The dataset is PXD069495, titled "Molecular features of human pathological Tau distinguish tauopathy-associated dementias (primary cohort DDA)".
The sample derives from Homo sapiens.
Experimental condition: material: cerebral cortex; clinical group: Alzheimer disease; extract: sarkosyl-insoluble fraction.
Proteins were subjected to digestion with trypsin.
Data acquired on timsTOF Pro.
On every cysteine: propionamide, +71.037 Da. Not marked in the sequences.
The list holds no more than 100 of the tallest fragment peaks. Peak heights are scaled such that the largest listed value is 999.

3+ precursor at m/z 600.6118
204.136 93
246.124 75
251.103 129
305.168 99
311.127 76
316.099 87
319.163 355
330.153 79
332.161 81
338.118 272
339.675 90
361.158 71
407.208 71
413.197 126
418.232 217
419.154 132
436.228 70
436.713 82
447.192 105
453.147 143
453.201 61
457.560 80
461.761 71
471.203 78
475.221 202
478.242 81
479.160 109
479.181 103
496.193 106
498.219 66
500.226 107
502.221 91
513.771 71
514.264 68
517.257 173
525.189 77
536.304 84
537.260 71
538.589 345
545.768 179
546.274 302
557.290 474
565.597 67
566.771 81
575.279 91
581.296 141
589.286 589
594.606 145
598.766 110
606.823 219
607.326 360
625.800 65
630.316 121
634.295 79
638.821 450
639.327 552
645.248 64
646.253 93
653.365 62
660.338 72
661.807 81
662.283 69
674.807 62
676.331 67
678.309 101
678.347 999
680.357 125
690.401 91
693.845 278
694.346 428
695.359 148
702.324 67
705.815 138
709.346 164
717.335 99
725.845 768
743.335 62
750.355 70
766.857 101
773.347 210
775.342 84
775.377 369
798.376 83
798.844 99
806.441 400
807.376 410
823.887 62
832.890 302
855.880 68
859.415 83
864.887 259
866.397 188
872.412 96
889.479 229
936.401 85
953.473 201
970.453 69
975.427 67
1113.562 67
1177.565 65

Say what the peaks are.
- 204.14: y2+
- 319.16: y3+
- 418.23: y4+
- 581.30: y5+
- 678.35: y6+
- 339.68: y6++
- 806.44: y7+
- 953.47: y8+
- 545.77: y9++
- 1177.57: y10+
- 589.29: y10++
- 638.82: y11++
- 725.85: y12++
- 807.38: y13++
- 538.59: y13+++
- 864.89: y14++
- 798.84: b13++
- 660.34: y6-H2O+
- 889.48: y8-CH4SO+
- 513.77: y9-CH4SO++
- 537.26: y9-NH3++
- 1113.56: y10-CH4SO+
- 557.29: y10-CH4SO++
- 606.82: y11-CH4SO++
- 630.32: y11-NH3++
- 693.85: y12-CH4SO++
- 717.34: y12-NH3++
- 775.38: y13-CH4SO++
- 798.38: y13-H2O++
- 832.89: y14-CH4SO++
- 855.88: y14-H2O++
- 594.61: parent-H2O+++
- 413.20: int(HM[Oxidation]K)
- 453.15: int(DYC)
- 471.20: int(VSHM[Oxidation])
- 475.22: int(PYVD)
- 500.23: int(SHM[Oxidation]K)
- 639.33: y11++ isotope
- 694.35: y12-CH4SO++ isotope

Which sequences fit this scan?
#1 ADYCVSHM[Oxidation]KPYVDGK (secure)